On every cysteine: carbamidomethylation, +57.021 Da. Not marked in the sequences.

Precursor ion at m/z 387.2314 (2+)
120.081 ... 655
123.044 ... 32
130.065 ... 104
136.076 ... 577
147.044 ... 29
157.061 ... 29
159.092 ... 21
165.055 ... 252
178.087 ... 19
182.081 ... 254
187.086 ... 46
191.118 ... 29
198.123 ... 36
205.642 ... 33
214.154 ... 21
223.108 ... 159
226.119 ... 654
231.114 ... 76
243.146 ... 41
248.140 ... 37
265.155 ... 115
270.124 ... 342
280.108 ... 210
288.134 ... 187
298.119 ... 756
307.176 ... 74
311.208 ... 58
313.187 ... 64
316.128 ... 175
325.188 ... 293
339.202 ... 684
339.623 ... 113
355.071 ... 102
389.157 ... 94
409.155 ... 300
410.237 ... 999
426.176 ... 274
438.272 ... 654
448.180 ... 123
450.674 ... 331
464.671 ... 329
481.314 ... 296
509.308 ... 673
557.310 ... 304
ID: VPQIAFV - 0.70
Precursor neutral mass: 772.448 Da
Peak assignments: y2 at 265.16 | b3 at 325.19 | b4 at 438.27 | b5 at 509.31 | b3-18 at 307.18 | a5 at 481.31 | internal QIA at 313.19 | internal PQI at 339.20 | internal PQIA at 410.24 | internal PQIAF at 557.31 | immonium F at 120.08

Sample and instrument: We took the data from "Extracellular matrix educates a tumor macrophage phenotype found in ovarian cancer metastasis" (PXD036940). The sample derives from Homo sapiens. Proteins were digested with trypsin. Analysis was carried out on Q Exactive.